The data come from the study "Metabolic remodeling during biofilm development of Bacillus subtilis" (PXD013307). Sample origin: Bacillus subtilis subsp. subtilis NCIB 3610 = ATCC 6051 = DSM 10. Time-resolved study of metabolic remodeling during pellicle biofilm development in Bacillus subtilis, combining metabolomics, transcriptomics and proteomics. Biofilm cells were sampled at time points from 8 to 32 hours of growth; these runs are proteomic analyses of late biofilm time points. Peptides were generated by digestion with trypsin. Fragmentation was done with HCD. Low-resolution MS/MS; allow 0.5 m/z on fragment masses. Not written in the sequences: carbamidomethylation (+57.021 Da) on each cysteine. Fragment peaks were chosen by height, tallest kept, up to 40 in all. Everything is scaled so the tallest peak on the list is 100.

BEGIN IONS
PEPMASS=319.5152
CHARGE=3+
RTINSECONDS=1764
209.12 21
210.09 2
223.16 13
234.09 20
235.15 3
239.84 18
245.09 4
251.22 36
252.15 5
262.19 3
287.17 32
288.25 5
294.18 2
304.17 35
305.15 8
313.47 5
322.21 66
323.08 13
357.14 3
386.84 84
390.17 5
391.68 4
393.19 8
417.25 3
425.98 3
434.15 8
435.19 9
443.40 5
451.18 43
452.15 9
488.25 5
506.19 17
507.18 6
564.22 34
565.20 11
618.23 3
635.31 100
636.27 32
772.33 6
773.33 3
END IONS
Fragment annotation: 294.18 a3; 304.17 y2; 322.21 b3; 386.84 y6 2+; 393.19 b4; 434.15 y3-NH3; 443.40 y7 2+; 451.18 y3; 452.15 y3 isotope; 488.25 b5-H2O; 506.19 b5; 507.18 b5 isotope; 564.22 y4; 565.20 y4 isotope; 635.31 y5; 636.27 y5 isotope; 772.33 y6; 773.33 y6 isotope
Possible sequences:
- AIHALFRE - 0.99
Modifications: none
Error: -0.2 ppm
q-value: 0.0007
From protein: Indole-3-glycerol phosphate synthase (trpC, P03964)
Order not shown by the fragments: R7-E8